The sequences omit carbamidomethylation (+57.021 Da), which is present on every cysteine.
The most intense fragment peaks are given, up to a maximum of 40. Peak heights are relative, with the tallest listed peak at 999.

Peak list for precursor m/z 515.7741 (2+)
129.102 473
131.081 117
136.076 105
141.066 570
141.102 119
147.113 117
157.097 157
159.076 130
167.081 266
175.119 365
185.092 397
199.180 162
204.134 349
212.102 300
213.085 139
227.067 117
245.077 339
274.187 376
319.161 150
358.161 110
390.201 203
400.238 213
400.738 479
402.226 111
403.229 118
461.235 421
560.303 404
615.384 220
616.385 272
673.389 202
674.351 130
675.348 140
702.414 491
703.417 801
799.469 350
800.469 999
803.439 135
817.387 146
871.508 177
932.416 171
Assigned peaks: y1 +K (147.11), y2 +G (204.13), y3 +D (319.16), y4 +A (390.20), y5 +A (461.24), y6 +V (560.30), y7 +L (673.39), b2 +ED (245.08), b3 +L (358.16), y1-H2O (129.10), b2-H2O (227.07)
Assignment: EDLLVAADGK, 99%
Mods: none; Calculated mass: 1029.5342 Da; Error: -0.6 ppm; Matched intensity: 26%; Backbone bonds with an ion: 8 of 9; Source protein: NAD-dependent epimerase/dehydratase (Rmet_2094, Q1LLK3); Protein positions: 164-173; Taxon: Cupriavidus metallidurans; Measured neutral mass: 1029.534 Da; Order taken from the database: E1-D2
Probable second peptide in the scan: GTAPSVLEVR, charge 2, m/z 514.79; its peaks: b2 (159.08), y1 (175.12), y2 (274.19), y3 (403.23), y5 (615.38), y6 (702.41), y7 (799.47)

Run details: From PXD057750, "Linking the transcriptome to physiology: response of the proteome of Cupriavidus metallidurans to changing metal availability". Species of origin: Cupriavidus metallidurans CH34. Sample conditions: medium: Tris-buffered mineral salt medium with sodium gluconate. For digestion, trypsin was used. Acquisition: HCD on Orbitrap Exploris 480.